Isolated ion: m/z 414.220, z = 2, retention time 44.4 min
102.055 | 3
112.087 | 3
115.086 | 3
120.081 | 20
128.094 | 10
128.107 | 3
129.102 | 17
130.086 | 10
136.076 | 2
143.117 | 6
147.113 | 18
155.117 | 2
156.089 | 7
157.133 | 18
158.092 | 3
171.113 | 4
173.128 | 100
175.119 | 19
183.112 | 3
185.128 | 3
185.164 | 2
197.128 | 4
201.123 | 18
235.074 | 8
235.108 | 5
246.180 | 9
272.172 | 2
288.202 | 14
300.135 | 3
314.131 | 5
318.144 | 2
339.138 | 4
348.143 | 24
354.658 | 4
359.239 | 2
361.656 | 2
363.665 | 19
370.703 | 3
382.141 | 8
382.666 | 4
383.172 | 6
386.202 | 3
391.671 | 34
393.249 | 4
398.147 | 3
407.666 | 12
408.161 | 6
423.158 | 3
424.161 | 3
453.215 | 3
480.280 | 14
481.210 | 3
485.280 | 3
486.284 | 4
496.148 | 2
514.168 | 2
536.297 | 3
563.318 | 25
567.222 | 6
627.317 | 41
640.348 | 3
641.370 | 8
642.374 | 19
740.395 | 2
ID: SLM[Oxidation]SFVK (confident)
Molecular formula: C37H62N8O11S
Monoisotopic mass: 826.4259 Da
Matched intensity: 48%
Bond coverage: 6 of 6
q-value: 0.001
Measured neutral mass: 826.425 Da
Residues whose order the peaks leave open: none
Annotation: [(120.081, "immonium F"), (129.102, "y1-H2O"), (130.086, "y1-NH3"), (147.113, "y1"), (173.128, "a2"), (183.112, "b2-H2O"), (201.123, "b2"), (246.180, "y2"), (370.703, "y6²⁺"), (382.141, "int. M[Oxidation]SF"), (393.249, "y3"), (480.280, "y4"), (481.210, "int. M[Oxidation]SFV"), (563.318, "y5-CH4SO"), (627.317, "y5"), (740.395, "y6")]

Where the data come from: The biological material was derived from Marchantia polymorpha. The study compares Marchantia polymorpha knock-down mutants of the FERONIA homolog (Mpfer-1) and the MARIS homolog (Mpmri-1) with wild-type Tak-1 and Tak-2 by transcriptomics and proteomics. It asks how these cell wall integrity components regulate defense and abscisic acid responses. Recorded for this sample: run type: fraction series; material: thallus with rhizoids; pooled conditions: Tak-1, Tak-2, Mpfer-1, Mpmri-1; extract: strong cation exchange fractionation; fraction: SCX fraction 7. Protein digestion was performed with trypsin. Spectra from Q Exactive Plus, fragmentation method HCD.